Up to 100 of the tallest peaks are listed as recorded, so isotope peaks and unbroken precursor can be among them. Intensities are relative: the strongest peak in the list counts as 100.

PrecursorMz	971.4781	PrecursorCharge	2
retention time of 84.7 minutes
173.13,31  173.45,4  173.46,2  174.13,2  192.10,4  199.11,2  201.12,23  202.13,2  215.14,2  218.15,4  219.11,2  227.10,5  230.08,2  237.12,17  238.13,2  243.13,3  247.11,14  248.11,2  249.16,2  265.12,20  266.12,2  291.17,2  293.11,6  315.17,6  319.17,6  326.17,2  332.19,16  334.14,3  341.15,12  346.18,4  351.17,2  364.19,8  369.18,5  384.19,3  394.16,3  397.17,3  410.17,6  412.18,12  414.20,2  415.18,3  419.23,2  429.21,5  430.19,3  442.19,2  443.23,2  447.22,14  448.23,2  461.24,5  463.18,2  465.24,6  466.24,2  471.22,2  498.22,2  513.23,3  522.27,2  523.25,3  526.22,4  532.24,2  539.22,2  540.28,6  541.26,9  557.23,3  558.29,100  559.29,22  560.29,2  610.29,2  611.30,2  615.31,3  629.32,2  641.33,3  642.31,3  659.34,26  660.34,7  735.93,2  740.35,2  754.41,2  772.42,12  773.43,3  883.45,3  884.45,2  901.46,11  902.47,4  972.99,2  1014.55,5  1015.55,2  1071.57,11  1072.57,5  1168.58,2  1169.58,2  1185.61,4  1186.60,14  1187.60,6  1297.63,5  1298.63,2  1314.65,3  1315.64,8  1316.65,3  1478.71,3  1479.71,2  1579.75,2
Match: SIYTYENGLELTPENAK (99%)
Formula: C86H132N20O31 | Bonds covered: 14 of 16 | Species: Fusobacterium nucleatum | Order not shown by the fragments: S1-I2, A16-K17
Assigned peaks: y2 218.15 | y3 332.19 | y4 461.24 | y5 558.29 | y6 659.34 | y7 772.42 | y8 901.46 | y9 1014.55 | y10 1071.57 | y11 1185.61 | y12 1314.65 | b2 201.12 | b3 364.19 | b4 465.24 | y3-NH3 315.17 | y4-H2O 443.23 | y5-H2O 540.28 | y5-NH3 541.26 | y6-H2O 641.33 | y6-NH3 642.31 | y7-H2O 754.41 | y8-H2O 883.45 | y11-NH3 1168.58 | y12-NH3 1297.63 | b3-H2O 346.18 | b4-H2O 447.22 | b5-H2O 610.29 | a2 173.13 | TP internal 199.11 | LT internal 215.14 | PE internal 227.10 | YT-CO internal 237.12 | LE internal 243.13 | YT-H2O internal 247.11 | YT internal 265.12 | YE internal 293.11 | PEN internal 341.15 | TYE internal 394.16 | PENA internal 412.18 | ENGL internal 414.20 | TPEN internal 442.19 | YTYE internal 557.23 | a2 isotope 174.13 | b2 isotope 202.13 | YT-CO internal isotope 238.13 | YT-H2O internal isotope 248.11 | YT internal isotope 266.12 | b4-H2O isotope 448.23 | b4 isotope 466.24 | y5 isotope 559.29 | y5 2nd isotope 560.29 | y6 isotope 660.34 | y7 isotope 773.43 | y8-H2O isotope 884.45 | y8 isotope 902.47 | y9 isotope 1015.55 | y10 isotope 1072.57 | y11-NH3 isotope 1169.58 | y12-NH3 isotope 1298.63

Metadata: The origin of the sample is Fusobacterium nucleatum subsp. nucleatum ATCC 23726. Conditions of this sample: strain: ATCC 23726; material: cells; genome: NZ_CP028109.1. Protease used: trypsin. MS/MS on Orbitrap Fusion, fragmentation by HCD.